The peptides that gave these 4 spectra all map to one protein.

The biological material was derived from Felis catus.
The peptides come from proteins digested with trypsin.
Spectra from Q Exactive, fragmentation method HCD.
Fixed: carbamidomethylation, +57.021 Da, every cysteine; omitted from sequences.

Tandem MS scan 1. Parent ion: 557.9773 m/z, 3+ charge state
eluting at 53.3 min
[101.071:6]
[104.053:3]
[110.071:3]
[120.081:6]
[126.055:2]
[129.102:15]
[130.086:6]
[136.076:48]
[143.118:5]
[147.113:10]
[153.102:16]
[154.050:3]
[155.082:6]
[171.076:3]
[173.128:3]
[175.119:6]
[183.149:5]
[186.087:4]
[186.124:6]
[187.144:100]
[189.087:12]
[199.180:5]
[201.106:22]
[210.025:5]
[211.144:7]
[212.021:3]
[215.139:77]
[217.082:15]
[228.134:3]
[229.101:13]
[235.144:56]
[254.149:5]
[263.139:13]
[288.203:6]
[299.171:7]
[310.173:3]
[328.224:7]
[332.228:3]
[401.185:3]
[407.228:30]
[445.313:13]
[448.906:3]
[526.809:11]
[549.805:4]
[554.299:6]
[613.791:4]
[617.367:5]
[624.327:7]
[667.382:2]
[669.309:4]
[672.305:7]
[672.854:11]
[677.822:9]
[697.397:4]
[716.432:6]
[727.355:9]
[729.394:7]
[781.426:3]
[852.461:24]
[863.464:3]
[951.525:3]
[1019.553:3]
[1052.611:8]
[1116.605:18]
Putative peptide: TLLPMPGVM[Oxidation]VGDIGKK
Certainty: high
Close rivals: none found
Fragment matches:
a2 187.14
b2 215.14
y11 1116.61
y1-H2O 129.10
y4 445.31
y13^2 672.85
y1 147.11
y11-CH4SO 1052.61
y14^2 729.39
y12^2 624.33
b3 328.22
y7 716.43
y1-NH3 130.09
y6 617.37
internal-PGV 254.15
y11-H2O^2 549.81
y14-CH4SO^2 697.40
y8 863.46
y3 332.23
y10 1019.55
imm M 104.05
y13^3 448.91
internal-PGVM[Oxidation] 401.19

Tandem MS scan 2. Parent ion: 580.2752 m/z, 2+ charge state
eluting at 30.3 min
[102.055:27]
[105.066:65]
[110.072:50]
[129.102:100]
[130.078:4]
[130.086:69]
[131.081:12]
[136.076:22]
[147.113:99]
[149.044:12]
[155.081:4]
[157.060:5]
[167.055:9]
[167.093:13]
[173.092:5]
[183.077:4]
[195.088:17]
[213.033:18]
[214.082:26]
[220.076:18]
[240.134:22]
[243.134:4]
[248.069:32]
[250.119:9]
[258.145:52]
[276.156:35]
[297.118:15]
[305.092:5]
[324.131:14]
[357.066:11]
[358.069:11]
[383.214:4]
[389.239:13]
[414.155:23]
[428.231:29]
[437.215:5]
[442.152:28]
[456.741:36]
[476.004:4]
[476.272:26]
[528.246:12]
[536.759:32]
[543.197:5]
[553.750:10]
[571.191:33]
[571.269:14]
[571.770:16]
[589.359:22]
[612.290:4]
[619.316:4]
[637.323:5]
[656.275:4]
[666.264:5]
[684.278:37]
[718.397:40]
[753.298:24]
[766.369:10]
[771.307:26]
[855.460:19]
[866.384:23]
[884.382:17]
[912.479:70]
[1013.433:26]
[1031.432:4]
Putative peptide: SCGHELSLEK
Certainty: high
Close rivals: none found
Fragment matches:
y1-H2O 129.10
y1 147.11
y8 912.48
y1-NH3 130.09
y2-H2O 258.15
imm H 110.07
y6 718.40
b6 684.28
y8^2 456.74
y2 276.16
b5 571.19
y9^2 536.76
b2 248.07
y7^2 428.23
b4 442.15
imm E 102.06
b7 771.31
y4 476.27
b9 1013.43
b7-H2O 753.30
a4 414.16
b8-H2O 866.38
y5 589.36
y7 855.46
a2 220.08
b8 884.38
internal-GH 195.09
prec-H2O^2 13C 571.77
internal-GHE 324.13
prec-H2O^2 571.27
y3 389.24
internal-GH-CO 167.09
y9-NH3^2 528.25
b6-H2O 666.26
internal-GHEL 437.22
b3 305.09
a5 543.20
internal-EL 243.13

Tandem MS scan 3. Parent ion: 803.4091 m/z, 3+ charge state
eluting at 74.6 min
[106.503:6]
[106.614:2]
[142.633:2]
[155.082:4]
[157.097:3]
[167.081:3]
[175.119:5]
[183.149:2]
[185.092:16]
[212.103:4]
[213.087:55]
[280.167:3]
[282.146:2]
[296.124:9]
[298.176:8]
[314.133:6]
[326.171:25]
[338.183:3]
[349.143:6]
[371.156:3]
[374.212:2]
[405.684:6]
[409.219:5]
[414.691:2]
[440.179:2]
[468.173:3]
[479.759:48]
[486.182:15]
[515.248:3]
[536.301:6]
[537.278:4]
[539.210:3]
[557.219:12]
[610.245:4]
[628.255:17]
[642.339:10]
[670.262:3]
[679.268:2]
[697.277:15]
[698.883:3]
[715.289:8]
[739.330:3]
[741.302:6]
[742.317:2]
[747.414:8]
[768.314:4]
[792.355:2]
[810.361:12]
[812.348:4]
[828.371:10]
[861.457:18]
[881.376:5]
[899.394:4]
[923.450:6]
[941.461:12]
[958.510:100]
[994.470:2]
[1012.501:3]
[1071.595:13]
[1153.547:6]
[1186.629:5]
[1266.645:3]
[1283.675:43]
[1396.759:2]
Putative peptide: [Acetyl]-AAPSEGDAASLLPDLPGGPLQAYR
Certainty: high
Close rivals: none found
Fragment matches:
y9 958.51
internal-PD 213.09
y9^2 479.76
y12 1283.68
internal-LPD 326.17
y8 861.46
b2 185.09
internal-PSEGD 486.18
y10 1071.60
internal-PSEGDA 557.22
y12^2 642.34
internal-PSE-H2O 296.12
y6 747.41
b8 741.30
y10^2 536.30
internal-PSE 314.13
y1 175.12
y3 409.22
y11 1186.63
internal-PGG 212.10
internal-PG 155.08
b9 812.35
y4 537.28
b7 670.26
internal-PSEG 371.16
y13^2 698.88
y2 338.18
y12-NH3 1266.65
a2 157.10
b2-H2O 167.08
y6^2 374.21
b3 282.15
y13 1396.76

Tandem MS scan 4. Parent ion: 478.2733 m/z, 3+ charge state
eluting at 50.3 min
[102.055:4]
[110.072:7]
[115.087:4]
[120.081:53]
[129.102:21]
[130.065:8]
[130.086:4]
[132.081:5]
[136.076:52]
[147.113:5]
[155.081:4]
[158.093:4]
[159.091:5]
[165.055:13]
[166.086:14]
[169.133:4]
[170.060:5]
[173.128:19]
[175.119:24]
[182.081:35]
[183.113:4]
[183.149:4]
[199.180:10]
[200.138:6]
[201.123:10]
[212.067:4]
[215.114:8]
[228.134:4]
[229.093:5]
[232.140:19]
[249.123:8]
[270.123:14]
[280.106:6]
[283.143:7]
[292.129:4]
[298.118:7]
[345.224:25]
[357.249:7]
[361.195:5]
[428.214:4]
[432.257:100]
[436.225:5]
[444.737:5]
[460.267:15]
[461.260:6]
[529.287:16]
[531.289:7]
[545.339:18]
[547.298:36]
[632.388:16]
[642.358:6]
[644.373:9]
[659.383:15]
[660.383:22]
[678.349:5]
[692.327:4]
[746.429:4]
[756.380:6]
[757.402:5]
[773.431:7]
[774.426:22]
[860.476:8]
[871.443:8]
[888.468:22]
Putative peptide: RFGVSLNNLSIGR
Certainty: high
Close rivals: none found
Fragment matches:
y4 432.26
imm F 120.08
b5 547.30
y3 345.22
y1 175.12
b7 774.43
b6 660.38
b8 888.47
internal-SL-CO 173.13
y2 232.14
y5 545.34
b5-H2O 529.29
a6 632.39
b4 460.27
y6 659.38
internal-SL 201.12
y2-NH3 215.11
b8-NH3 871.44
a8 860.48
y7 773.43
y6-NH3 642.36
internal-LN-CO 200.14
b3 361.20
internal-NN 229.09
b8-NH3^2 436.23
b7-NH3 757.40
b8^2 444.74
internal-LN 228.13
y1-NH3 158.09
a7 746.43
internal-SL-H2O 183.11

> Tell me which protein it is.
Acyl-coenzyme A oxidase (ACOX3, A0ABI7Z2U2).

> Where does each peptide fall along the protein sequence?
AAPSEGDAASLLPDLPGGPLQAYR (2-25), SCGHELSLEK (64-73), TLLPMPGVMVGDIGKK (235-250), RFGVSLNNLSIGR (296-308).

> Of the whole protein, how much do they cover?
covered=63; length=700 residues; coverage=9%